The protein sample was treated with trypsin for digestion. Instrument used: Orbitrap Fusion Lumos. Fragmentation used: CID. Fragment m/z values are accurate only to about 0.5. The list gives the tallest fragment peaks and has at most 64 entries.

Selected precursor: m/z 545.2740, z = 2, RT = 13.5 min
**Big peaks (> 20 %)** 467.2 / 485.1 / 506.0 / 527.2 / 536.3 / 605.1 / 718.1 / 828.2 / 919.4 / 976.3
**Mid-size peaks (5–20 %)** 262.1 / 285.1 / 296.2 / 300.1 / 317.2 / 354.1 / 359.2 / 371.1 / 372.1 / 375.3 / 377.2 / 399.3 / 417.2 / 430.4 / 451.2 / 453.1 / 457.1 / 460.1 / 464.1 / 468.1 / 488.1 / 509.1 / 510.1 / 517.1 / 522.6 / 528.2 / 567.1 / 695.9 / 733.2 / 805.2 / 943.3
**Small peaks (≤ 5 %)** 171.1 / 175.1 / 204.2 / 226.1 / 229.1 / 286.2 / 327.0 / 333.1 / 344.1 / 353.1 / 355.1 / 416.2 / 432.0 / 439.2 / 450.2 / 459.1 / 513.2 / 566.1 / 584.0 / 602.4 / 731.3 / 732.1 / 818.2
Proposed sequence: IGNSIVEDDK
Conf.: 99%
Alternative assignments: -
Modified residues: none; Formula: C45H76N12O19; Monoisotopic mass: 1088.5350 Da; Precursor mass error: -1.4 ppm; Explained intensity: 62%; Precursor neutral mass: 1088.533 Da; Residues the ladder does not order: none
Marked peaks: b2 (171.1); y2 (262.1); b3 (285.1); a4 (344.1); b4-H2O (354.1); b4 (372.1); y3 (377.2); y8-H2O++ (451.2); a5 (457.1); y8++ (460.1); b5-H2O (467.2); b5 (485.1); y4-H2O (488.1); y4 (506.0); parent-H2O++ (536.3); b6-H2O (566.1); y5 (605.1); y6 (718.1); y7 (805.2); b8 (828.2); y8 (919.4); b9 (943.3); y9 (976.3)